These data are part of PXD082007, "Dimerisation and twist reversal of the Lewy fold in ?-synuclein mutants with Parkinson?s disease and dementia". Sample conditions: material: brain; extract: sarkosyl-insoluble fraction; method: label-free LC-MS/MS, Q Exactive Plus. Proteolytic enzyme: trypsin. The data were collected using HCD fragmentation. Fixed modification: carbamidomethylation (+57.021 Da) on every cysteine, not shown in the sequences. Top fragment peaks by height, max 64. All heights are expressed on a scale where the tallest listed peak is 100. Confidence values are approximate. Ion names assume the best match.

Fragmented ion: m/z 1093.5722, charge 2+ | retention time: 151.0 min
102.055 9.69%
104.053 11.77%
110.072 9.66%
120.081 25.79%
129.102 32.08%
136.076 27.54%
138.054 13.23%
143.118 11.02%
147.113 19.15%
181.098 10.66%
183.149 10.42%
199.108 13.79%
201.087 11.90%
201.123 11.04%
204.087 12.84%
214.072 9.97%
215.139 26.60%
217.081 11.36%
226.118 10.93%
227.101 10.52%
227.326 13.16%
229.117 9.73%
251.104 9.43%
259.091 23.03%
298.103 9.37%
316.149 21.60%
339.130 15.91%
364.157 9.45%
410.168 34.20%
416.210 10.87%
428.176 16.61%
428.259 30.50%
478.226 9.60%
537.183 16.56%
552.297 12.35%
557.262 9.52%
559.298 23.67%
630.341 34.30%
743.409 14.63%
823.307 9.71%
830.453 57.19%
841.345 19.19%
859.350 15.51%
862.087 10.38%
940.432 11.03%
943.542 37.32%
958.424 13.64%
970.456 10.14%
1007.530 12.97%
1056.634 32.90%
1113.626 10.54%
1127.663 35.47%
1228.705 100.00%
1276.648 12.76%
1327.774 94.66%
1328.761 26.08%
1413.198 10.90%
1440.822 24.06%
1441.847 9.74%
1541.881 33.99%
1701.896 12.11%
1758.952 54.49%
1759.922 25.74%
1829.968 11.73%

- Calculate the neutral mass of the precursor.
  2185.130 Da, obtained as 2 × (m/z − 1.00728).

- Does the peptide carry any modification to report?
  No.

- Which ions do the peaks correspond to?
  [(104.053, "immonium M"), (201.123, "VT internal"), (215.139, "y(2)"), (339.130, "b(4)-H2O"), (410.168, "b(5)-H2O"), (428.176, "b(5)"), (428.259, "y(4)"), (559.298, "y(5)"), (630.341, "y(6)"), (743.409, "y(7)"), (830.453, "y(8)"), (841.345, "b(9)-H2O"), (859.350, "b(9)"), (940.432, "b(10)-H2O"), (943.542, "y(9)"), (958.424, "b(10)"), (1007.530, "y(20)(2+)"), (1056.634, "y(10)"), (1127.663, "y(11)"), (1228.705, "y(12)"), (1327.774, "y(13)"), (1541.881, "y(15)"), (1758.952, "y(17)"), (1829.968, "y(18)")]

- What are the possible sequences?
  {"DGPSAGCTIVTALLSLAMGRPV": "99%"}

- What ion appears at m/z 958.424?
  At m/z 958.424 the ion is b(10), which denotes the first 10 residues (DGPSAGCTIV), charge 1+.

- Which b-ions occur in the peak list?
  b5, b9 and b10.

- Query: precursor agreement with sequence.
  Calculated m/z: 1093.5690; error: +2.9 ppm.

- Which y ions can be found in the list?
  y2, y4, y5, y6, y7, y8, y9, y10, y11, y12, y13, y15, y17, y18 and y20.